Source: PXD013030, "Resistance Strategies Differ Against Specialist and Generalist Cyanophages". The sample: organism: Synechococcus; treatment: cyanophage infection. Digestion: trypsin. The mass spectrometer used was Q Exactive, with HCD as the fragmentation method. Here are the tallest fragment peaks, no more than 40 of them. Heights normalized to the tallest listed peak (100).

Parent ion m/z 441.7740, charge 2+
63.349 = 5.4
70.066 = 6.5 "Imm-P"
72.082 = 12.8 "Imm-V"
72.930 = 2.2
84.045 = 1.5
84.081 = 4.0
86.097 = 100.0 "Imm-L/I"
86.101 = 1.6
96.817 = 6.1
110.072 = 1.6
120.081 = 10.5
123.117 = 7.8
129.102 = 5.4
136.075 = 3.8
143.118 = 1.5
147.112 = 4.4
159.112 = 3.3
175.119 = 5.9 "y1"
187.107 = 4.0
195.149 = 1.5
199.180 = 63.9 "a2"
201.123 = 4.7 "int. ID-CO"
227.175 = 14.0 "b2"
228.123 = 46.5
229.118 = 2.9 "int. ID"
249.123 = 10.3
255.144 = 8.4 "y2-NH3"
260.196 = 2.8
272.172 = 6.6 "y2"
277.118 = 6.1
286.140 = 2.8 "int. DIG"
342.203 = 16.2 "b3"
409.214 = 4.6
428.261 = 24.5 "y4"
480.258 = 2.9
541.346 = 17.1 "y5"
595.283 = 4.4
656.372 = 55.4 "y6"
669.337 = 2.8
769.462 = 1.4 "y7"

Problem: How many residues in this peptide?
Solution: 8 residues in total.

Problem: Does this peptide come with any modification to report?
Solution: No.

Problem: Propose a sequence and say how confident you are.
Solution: LIDIGVPR [0.99]